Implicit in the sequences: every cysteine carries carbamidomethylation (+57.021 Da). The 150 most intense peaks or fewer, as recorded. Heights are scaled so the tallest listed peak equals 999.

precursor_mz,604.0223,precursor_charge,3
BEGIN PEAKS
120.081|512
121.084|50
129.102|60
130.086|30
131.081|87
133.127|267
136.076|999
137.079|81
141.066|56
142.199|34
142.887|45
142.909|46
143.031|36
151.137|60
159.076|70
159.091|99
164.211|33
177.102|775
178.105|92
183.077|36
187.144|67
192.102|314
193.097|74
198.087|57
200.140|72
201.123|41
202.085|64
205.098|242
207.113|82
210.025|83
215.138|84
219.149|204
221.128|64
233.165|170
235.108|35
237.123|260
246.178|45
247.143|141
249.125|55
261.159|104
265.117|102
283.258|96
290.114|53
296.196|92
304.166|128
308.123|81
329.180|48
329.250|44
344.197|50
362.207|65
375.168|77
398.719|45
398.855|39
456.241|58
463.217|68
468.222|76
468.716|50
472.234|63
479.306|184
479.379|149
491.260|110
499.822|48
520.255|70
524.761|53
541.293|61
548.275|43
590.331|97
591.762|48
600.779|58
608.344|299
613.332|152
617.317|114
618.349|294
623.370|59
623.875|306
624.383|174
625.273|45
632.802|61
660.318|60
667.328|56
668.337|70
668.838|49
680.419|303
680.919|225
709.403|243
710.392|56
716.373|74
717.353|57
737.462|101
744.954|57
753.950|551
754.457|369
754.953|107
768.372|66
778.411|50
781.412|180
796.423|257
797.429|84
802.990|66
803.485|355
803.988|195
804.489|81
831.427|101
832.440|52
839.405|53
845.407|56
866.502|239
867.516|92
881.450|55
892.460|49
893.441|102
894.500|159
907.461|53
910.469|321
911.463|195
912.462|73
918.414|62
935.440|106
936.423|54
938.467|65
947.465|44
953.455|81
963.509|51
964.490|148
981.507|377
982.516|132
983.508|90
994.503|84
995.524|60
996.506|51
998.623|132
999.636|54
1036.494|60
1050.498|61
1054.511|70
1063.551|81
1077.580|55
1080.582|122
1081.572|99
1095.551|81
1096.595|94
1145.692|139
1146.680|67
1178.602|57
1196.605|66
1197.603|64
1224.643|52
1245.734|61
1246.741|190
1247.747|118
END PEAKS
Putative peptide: GFVFITFK[+4.0251]EEEPVK[+4.0251]K[+4.0251] 0.99
Mods: a SILAC label on K8, a SILAC label on K14 and a SILAC label on K15; Elemental formula: C87H120[2H]12N18O23; Calculated mass: 1809.0466 Da; Precursor mass error: -0.8 ppm; Share of listed intensity explained: 34%; Backbone bonds with an ion: 11 of 14; Protein match: Heterogeneous nuclear ribonucleoprotein A/B (HNRNPAB, Q99729); Protein's organism: Homo sapiens
Peak annotations: 120.081 [immonium F], 121.084 [immonium F M+1], 133.127 [y1-H2O], 151.137 [y1], 177.102 [a2], 178.105 [a2 M+1], 205.098 [b2], 283.258 [y2], 304.166 [b3], 329.250 [internal-PVK[+4.0251]], 344.197 [internal-FIT-H2O], 362.207 [internal-FIT], 479.379 [y4], 499.822 [y8++], 520.255 [internal-K[+4.0251]EEE], 623.875 [y10++], 680.419 [y11++], 680.919 [y11++ M+1], 737.462 [y6], 744.954 [y12-H2O++], 753.950 [y12++], 754.457 [y12++ M+1], 754.953 [y12++ M+2], 803.485 [y13++], 803.988 [y13++ M+1], 804.489 [y13++ M+2], 866.502 [y7], 998.623 [y8], 1145.692 [y9], 1246.741 [y10], 1247.747 [y10 M+1]

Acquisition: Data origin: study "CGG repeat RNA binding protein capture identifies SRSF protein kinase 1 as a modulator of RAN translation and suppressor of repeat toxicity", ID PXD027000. Species: Homo sapiens. Sample conditions: strain: HEK293T; material: cells; extract: FLAG pull-down of PP7-tagged RNA. Proteins were proteolysed with trypsin. Acquisition details: instrument Orbitrap Fusion, fragmentation HCD.